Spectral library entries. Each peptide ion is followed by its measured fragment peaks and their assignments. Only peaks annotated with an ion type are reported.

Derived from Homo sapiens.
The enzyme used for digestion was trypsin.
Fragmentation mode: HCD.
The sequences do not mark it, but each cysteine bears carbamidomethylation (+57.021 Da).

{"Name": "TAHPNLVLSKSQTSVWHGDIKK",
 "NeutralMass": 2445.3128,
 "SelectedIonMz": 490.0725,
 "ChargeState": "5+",
 "mz_values": [110.07, 129.10, 130.09, 147.11, 159.09, 173.13, 198.12, 201.12, 209.10, 212.10, 216.10, 216.13, 235.12, 242.19, 261.13, 275.21, 292.14, 295.16, 310.12, 310.15, 317.67, 324.15, 325.19, 349.20, 388.29, 423.20, 442.24, 505.28, 521.25, 534.29, 560.34, 571.98, 585.82, 605.01, 606.34, 616.32, 634.33, 640.83, 641.34, 649.84, 684.36, 693.36, 697.40, 733.40, 757.41, 800.93, 883.48, 1170.63],
 "intensity_values": [39, 95, 19, 21, 22, 5, 5, 9, 13, 20, 9, 23, 5, 5, 4, 4, 13, 16, 9, 56, 4, 4, 10, 9, 19, 4, 10, 13, 60, 27, 21, 40, 5, 4, 25, 5, 100, 4, 5, 4, 13, 32, 30, 9, 10, 15, 23, 9],
 "ann": ["Imm-H", "y1-H2O", "y1-NH3", "y1", "Imm-W", "internal LS-CO", "internal SK-H2O", "internal LS", "internal AH", "internal PN", "internal SQ", "internal SK", "internal HP", "internal IK", "b5²⁺", "y2", "b3-H2O", "y7³⁺", "internal HGD", "b3", "b6²⁺", "internal WH", "internal PNL", "y6²⁺", "y3", "internal HGDI", "y7²⁺", "y13³⁺", "b5", "y14³⁺", "y5", "y15³⁺", "y10²⁺", "y16³⁺", "a6", "b6-H2O", "b6", "y11-H2O²⁺", "y11-NH3²⁺", "y11²⁺", "y12-H2O²⁺", "y12²⁺", "y6", "b7", "y13²⁺", "y14²⁺", "y7", "y10"]}
Estimated probability: 99%